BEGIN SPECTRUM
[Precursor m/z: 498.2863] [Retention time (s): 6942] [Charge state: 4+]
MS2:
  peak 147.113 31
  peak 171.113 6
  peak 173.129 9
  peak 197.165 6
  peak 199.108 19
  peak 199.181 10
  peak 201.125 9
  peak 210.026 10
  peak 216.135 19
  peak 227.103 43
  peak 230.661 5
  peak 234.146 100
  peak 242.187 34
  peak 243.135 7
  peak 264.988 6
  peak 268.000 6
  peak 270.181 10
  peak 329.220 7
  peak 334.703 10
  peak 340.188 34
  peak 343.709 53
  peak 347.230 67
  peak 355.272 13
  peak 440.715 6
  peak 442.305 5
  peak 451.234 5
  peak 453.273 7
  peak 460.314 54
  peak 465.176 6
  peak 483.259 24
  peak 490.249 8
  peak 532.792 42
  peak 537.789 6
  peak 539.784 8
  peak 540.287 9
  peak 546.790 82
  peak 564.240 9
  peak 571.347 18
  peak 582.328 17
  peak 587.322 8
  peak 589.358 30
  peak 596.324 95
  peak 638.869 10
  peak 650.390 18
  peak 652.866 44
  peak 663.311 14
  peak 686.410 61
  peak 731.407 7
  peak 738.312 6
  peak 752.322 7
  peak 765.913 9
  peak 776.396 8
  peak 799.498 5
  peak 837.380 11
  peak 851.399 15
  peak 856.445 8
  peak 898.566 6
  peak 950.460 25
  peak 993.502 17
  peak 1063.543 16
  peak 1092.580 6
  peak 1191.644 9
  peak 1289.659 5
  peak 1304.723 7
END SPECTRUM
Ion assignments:
  147.113 y1
  173.129 internal LS-CO
  199.108 internal PE-CO
  201.125 internal LS
  216.135 y2-H2O
  227.103 internal PE
  230.661 y4(2+)
  234.146 y2
  242.187 b2
  243.135 internal EI
  329.220 y3-H2O
  334.703 y6-H2O(2+)
  340.188 internal LPE
  343.709 y6(2+)
  347.230 y3
  355.272 b3
  442.305 b4
  451.234 internal DHVV
  453.273 internal LPEI
  460.314 y4
  465.176 internal PDDH
  537.789 b10-H2O(2+)
  546.790 b10(2+)
  564.240 internal PDDHV
  571.347 y5-H2O
  587.322 b11-H2O(2+)
  589.358 y5
  596.324 b11(2+)
  652.866 b12(2+)
  663.311 internal PDDHVV
  686.410 y6
  731.407 y13(2+)
  765.913 b14(2+)
  799.498 y7
  856.445 b8
  898.566 y8
  993.502 b9
  1092.580 b10
  1191.644 b11
  1304.723 b12
Sequence: LKLSSPDDHVVLPEIISK
Estimated probability: 0.99
Elemental formula: C90H152N22O28; Precursor error: +0.7 ppm; Share of listed intensity explained: 77%

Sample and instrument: The protease used was trypsin. Recorded on Q Exactive.